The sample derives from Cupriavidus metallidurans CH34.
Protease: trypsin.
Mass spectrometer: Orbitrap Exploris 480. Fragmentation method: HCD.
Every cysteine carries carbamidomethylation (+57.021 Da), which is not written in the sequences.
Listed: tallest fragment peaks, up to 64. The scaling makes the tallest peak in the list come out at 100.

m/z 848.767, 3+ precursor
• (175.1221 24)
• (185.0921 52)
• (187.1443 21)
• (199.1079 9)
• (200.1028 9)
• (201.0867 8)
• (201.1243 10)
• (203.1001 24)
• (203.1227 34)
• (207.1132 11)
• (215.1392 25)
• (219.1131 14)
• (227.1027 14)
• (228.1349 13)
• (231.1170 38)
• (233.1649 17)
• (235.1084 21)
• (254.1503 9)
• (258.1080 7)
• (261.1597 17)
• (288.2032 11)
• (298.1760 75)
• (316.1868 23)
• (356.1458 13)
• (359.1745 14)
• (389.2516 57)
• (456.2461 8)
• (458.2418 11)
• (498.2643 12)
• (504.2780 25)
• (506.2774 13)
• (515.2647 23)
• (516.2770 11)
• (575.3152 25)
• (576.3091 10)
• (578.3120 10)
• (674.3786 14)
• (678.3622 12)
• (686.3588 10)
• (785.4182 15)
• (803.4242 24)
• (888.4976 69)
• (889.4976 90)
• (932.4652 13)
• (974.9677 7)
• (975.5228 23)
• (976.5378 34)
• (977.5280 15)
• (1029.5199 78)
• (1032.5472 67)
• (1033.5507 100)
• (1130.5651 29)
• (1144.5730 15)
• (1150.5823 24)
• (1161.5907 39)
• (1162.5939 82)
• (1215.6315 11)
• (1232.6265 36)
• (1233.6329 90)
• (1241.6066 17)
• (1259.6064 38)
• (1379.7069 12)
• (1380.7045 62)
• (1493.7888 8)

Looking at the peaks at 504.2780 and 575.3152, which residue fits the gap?
It works out to 71.0372, which fits alanine (A) (residue mass 71.0371).

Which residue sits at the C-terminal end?
R = arginine.

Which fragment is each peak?
175.12: y1
203.12: a2
228.13: internal-VGA
231.12: b2
288.20: y2
356.15: internal-PEE
359.17: internal-MVGA
389.25: y3
458.24: b5
504.28: y4
515.26: y9^2
575.32: y5
674.38: y6
686.36: b7
785.42: b8
803.42: y7
932.47: y8
1029.52: y9
1130.57: y10
1241.61: y11-H2O
1259.61: y11

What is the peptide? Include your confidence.
VMVGAIDVATNTIETPEEVAN(+0.98)TLR, confident, 99%

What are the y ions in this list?
y1, y2, y3, y4, y5, y6, y7, y8, y9, y10 and y11.